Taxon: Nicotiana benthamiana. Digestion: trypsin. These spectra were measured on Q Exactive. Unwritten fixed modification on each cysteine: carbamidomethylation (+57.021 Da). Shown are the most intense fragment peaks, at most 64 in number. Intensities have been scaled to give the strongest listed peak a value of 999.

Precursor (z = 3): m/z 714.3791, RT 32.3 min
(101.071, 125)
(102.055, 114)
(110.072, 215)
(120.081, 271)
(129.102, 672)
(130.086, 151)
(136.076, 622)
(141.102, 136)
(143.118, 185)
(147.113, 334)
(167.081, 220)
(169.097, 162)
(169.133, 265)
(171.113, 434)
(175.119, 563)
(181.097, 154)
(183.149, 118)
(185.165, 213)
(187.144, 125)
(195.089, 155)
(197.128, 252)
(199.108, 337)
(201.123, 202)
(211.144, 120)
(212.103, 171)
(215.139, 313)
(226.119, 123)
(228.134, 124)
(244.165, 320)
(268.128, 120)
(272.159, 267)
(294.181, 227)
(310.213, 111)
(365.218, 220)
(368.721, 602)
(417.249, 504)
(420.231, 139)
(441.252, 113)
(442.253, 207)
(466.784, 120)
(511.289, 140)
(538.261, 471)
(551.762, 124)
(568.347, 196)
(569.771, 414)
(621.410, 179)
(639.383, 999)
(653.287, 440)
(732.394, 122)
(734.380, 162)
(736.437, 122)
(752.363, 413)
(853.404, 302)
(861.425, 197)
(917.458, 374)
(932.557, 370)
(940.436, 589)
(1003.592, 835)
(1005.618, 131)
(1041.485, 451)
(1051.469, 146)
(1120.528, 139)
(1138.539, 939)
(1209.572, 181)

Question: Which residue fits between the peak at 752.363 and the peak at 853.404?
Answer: Here the gap is 101.041, a match for threonine (T) with its residue mass of 101.048.

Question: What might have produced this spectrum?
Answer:
* KPTGLAAPPVAPTSTVDAYER (confident)

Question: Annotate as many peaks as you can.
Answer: imm E = 102.055; imm Y = 136.076; AP-CO internal = 141.102; GL-CO internal = 143.118; AP internal = 169.097; PV-CO internal = 169.133; GL internal = 171.113; y1 = 175.119; PT-H2O internal = 181.097; PV internal = 197.128; PT internal = 199.108; TV internal = 201.123; TGL internal = 272.159; PPV internal = 294.181; APPV internal = 365.218; b8++ = 368.721; b9++ = 417.249; b10++ = 466.784; PTGLAA internal = 511.289; y4 = 538.261; b6 = 568.347; y10++ = 569.771; b7 = 639.383; y5 = 653.287; b8 = 736.437; y6 = 752.363; y7 = 853.404; b10 = 932.557; y8 = 940.436; b11 = 1003.592; y9 = 1041.485; y10-H2O = 1120.528; y10 = 1138.539; y11 = 1209.572

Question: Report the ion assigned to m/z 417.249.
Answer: m/z 417.249 is labelled b9++, which refers to the first 9 residues (KPTGLAAPP), charge 2+.

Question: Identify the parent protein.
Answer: Coatomer subunit gamma (LOC104246704, A0A1U7YPW1, Nicotiana sylvestris), residues 604 to 624.

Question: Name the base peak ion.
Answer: m/z 639.383 is labelled b7, which refers to the first 7 residues (KPTGLAA), charge 1+.

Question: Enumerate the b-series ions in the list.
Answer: b6, b7, b8, b9, b10 and b11.